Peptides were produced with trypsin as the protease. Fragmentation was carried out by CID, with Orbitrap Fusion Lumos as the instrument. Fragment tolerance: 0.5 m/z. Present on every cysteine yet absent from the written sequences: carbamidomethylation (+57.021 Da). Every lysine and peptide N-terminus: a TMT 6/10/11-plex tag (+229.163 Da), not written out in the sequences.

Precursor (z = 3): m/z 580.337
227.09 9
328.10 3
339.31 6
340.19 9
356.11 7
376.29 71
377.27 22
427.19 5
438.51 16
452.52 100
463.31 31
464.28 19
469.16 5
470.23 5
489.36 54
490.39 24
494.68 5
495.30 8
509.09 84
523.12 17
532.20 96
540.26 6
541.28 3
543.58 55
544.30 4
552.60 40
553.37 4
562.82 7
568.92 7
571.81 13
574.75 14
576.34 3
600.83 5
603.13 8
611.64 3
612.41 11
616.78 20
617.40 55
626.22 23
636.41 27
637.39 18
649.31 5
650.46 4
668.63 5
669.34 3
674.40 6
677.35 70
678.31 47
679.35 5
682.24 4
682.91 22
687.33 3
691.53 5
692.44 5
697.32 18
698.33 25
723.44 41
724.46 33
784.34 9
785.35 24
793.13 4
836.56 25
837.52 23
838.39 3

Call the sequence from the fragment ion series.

The precursor is at m/z 580.337, its charge is 3+, and its neutral mass is 1737.989 Da.

y series, read from the C-terminus, starting from water plus a proton (19.018):
y1 376.29: +357.27 = K(+229.16)
y2 489.36: +113.07 = L/I
y3 636.41: +147.05 = F
y4 723.44: +87.03 = S
y5 836.56: +113.12 = L/I
Subtracting the last y ion from MH+: 902.44 = residues left unassigned

b ions in order from the N-terminus, measured from a proton (1.007):
b2 540.26: +539.25 = maybe F + Y, or M(+15.99) + Y, after taking off the terminal +229.16; order not shown
b3 677.35: +137.09 = H

The complement of y 836.56 lies 226.09 from b 677.35: maybe E + P, or L/I + L/I; order not shown

So far the sequence reads [539.25]H[226.09]LSFLK, with masses in place of the unread parts. Any L could be I.

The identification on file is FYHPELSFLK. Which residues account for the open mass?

539.25: [TMT6plex]-FY, 539.295 by calculation
226.09: PE, 226.095 by calculation
Whole peptide: calculated 1737.986 Da, measured 1737.989.

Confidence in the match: 0.99
Labelled peaks: 376.29 -> y_1 | 489.36 -> y_2 | 636.41 -> y_3 | 723.44 -> y_4 | 836.56 -> y_5 | 532.20 -> y_7(2+) | 540.26 -> b_2 | 677.35 -> b_3 | 452.52 -> b_5(2+) | 509.09 -> b_6(2+) | 552.60 -> b_7(2+) | 626.22 -> b_8(2+) | 616.78 -> b_8-H2O(2+) | 649.31 -> a_3 | 490.39 -> y_2 iso1